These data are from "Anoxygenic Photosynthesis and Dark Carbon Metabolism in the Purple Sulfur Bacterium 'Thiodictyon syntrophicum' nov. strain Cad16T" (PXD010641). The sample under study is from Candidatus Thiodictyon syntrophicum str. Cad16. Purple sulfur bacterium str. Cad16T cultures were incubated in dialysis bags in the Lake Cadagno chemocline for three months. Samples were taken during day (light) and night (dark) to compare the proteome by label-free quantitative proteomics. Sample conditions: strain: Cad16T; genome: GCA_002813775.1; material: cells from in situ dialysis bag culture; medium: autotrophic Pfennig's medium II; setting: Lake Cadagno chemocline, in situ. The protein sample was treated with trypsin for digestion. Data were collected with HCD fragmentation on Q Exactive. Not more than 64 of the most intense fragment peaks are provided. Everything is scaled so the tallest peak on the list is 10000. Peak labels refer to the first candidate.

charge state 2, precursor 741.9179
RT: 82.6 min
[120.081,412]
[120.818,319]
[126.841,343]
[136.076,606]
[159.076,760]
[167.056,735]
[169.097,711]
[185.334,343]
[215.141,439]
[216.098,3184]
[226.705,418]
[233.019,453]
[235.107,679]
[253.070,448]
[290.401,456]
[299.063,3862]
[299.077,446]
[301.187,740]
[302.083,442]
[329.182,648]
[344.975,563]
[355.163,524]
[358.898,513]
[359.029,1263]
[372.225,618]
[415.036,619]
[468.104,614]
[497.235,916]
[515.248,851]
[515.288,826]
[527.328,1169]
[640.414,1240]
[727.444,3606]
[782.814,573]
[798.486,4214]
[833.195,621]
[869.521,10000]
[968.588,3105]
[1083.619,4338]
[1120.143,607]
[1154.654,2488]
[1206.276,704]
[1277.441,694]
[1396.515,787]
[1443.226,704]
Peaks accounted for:
mz,ion
159.08,b2+
169.10,int(PA)
216.10,b3+
301.19,a4+
329.18,b4+
497.24,b6-H2O+
515.25,b6+
527.33,y5+
640.41,y6+
727.44,y7+
798.49,y8+
869.52,y9+
968.59,y10+
1083.62,y11+
1154.65,y12+
Sequences that fit: {"TGGLADVAASLPAALR": "almost certain, 99%"}
Error: +0.7 ppm
Share of listed intensity explained: 65%
Cleavages seen: 10 of 15
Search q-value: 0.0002
Source protein: Glycogen synthase (glgA, A0A2K8U6P6)
Protein positions: 29-44
Species: Candidatus Thiodictyon
Order taken from the database: T1-G2, P12-R16